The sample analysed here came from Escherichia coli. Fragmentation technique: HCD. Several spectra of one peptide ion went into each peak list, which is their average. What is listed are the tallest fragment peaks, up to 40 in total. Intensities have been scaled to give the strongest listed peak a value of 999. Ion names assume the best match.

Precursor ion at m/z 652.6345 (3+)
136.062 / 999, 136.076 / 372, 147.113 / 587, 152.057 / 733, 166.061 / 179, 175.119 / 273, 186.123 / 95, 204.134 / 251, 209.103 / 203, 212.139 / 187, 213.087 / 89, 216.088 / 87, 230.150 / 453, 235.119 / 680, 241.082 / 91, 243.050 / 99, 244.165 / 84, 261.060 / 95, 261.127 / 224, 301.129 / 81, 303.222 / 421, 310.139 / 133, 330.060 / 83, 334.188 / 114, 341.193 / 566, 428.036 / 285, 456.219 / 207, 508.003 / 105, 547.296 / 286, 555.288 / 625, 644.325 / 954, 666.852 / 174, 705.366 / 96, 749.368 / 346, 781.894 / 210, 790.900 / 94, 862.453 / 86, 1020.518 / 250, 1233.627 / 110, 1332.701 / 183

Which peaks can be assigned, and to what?
m/z 147.113: y1
m/z 186.123: y2-18
m/z 204.134: y2
m/z 212.139: b2-98
m/z 341.193: y3
m/z 456.219: y4
m/z 555.288: y5
m/z 666.852: y13^2
m/z 749.368: y7
m/z 862.453: y8
m/z 1020.518: y10
m/z 1233.627: y12
m/z 1332.701: y13

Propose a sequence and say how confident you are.
T(ph)KPH(ph)VNVGTIGHVDHGK - near certain